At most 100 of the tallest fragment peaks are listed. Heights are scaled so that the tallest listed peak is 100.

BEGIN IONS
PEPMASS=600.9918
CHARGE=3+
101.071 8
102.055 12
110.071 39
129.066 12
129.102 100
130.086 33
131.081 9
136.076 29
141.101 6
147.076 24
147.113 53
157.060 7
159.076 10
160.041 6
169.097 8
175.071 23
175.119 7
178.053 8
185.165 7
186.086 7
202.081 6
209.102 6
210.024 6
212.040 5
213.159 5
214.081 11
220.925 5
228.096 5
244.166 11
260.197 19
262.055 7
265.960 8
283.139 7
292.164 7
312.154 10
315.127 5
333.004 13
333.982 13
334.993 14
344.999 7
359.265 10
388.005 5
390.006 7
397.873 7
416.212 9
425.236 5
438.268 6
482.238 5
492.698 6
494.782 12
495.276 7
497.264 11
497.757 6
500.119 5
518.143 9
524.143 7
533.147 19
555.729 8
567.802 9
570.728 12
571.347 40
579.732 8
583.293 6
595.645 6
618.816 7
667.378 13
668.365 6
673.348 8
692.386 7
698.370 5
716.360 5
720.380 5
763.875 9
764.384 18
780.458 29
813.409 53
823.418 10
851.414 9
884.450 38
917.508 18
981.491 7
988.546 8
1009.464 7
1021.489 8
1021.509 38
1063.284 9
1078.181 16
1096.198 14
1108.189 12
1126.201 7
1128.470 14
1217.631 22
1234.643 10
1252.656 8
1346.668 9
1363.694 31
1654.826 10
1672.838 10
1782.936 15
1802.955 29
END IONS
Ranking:
1. RLLEGEDAHLTQYKK, probability 99%
Modifications: none
Formula: C79H129N23O25
Mass error: +0.3 ppm
Matched intensity: 45%
Bonds covered: 8 of 14
Source protein: Keratin, type I cytoskeletal 17 (KRT17, Q04695)
Position in protein: 386-400
Organism: Homo sapiens
Precursor neutral mass: 1799.954 Da
Labelled peaks:
* 129.102 = y1-H2O
* 147.113 = y1
* 813.409 = b7
* 110.071 = H immonium
* 884.450 = b8
* 1021.509 = b9
* 130.086 = y1-NH3
* 1363.694 = b12
* 780.458 = y6
* 136.076 = Y immonium
* 1217.631 = b11-H2O
* 917.508 = y7
* 667.378 = y5
* 494.782 = y8^2
* 102.055 = E immonium
* 1654.826 = b14
* 1346.668 = b12-NH3
* 763.875 = b13^2
* 567.802 = b10^2
* 988.546 = y8
* 101.071 = Q immonium
* 673.348 = b12-H2O^2
* 438.268 = y3
* 698.370 = b6

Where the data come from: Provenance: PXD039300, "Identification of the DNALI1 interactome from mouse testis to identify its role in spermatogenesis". This one is from Mus musculus. Conditions of this sample: material: testis; genotype: Dnali1 knockout; treatment: anti-DNALI1 immunoprecipitation; extract: anti-DNALI1 immunoprecipitate; method: Orbitrap Fusion HCD DDA. Proteolysis: trypsin. Peaks come from MaxQuant's processed lists, in which most multiply charged fragments are given as 1+.